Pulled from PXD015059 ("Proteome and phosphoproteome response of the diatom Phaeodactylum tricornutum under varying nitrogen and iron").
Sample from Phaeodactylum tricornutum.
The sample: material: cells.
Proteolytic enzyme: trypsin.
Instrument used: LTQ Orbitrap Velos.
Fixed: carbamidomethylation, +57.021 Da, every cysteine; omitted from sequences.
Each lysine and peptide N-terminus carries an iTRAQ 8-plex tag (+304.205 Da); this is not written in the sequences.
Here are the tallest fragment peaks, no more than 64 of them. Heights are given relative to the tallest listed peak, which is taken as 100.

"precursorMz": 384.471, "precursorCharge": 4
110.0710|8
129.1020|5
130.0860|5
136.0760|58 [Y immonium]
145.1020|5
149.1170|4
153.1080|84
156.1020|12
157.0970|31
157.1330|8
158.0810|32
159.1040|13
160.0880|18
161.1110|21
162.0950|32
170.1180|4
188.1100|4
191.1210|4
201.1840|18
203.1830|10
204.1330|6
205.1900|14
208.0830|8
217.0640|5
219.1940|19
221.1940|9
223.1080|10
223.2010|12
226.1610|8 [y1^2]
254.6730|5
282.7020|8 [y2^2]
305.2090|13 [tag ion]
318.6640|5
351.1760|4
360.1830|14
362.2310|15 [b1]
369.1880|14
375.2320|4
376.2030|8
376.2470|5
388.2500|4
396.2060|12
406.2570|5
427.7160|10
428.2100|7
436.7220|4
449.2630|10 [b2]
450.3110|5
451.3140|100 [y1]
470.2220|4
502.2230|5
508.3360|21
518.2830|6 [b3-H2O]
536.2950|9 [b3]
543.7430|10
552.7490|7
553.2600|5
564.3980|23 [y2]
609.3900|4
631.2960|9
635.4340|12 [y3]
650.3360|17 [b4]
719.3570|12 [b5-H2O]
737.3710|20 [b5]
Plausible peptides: {"GSSNSYAIK": "99%"}
Modified residues: only the fixed ones
Chemical formula: C53[13C]14H111N17[15N]2O21
Matched intensity: 35%
Cleavages seen: 8 of 8
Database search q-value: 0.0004